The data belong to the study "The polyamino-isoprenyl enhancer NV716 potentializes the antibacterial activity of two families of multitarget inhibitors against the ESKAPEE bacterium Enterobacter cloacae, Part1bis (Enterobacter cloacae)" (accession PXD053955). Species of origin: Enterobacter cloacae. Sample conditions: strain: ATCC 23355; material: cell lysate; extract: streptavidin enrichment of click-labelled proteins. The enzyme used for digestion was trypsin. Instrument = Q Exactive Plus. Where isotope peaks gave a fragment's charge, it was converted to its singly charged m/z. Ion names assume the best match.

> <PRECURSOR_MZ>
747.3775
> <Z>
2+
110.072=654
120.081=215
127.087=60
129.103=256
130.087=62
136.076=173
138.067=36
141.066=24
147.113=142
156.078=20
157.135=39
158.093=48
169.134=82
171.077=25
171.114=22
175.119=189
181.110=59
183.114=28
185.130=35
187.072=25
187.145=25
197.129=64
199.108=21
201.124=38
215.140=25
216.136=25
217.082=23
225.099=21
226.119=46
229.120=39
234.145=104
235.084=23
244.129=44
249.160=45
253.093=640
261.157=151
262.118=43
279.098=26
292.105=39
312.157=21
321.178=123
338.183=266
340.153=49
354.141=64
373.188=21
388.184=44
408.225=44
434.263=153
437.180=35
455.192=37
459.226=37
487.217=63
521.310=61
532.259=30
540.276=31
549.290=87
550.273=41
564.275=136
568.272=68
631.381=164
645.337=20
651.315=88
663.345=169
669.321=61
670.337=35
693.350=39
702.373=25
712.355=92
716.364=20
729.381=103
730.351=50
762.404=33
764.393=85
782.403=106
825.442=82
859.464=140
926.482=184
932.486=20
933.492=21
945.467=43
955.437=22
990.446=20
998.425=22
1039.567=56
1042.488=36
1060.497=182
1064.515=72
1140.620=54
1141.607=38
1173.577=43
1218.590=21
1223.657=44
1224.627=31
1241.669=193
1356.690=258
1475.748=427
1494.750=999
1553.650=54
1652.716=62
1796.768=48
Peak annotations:
147.113 y(1)
234.145 y(2)
321.178 y(3)
434.263 y(4)
549.290 y(5)
712.355 y(6)
825.442 y(7)
926.482 y(8)
1039.567 y(9)
1140.620 y(10)
1241.669 y(11)
1356.690 y(12)
253.093 b(2)
354.141 b(3)
455.192 b(4)
568.272 b(5)
669.321 b(6)
782.403 b(7)
945.467 b(8)
1060.497 b(9)
1173.577 b(10)
129.103 y(1)-H2O
130.087 y(1)-NH3
216.136 y(2)-H2O
532.259 y(5)-NH3
1223.657 y(11)-H2O
1224.627 y(11)-NH3
670.337 y(12)-NH3²⁺
235.084 b(2)-H2O
437.180 b(4)-H2O
651.315 b(6)-H2O
764.393 b(7)-H2O
1042.488 b(9)-H2O
225.099 a(2)
540.276 a(5)
183.114 internal LS-H2O
187.145 internal TL-CO
197.129 internal TL-H2O
201.124 internal LS
215.140 internal TL
217.082 internal DT
229.120 internal DL
279.098 internal YD
110.072 immonium H
136.076 immonium Y
Assignment: HDTTLTLYDLSSK (prob. 99%)
Molecular formula: C65H104N16O24
Precursor error: -0.3 ppm
Bond coverage: 12 of 12
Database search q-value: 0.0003
Residues whose order the peaks leave open: none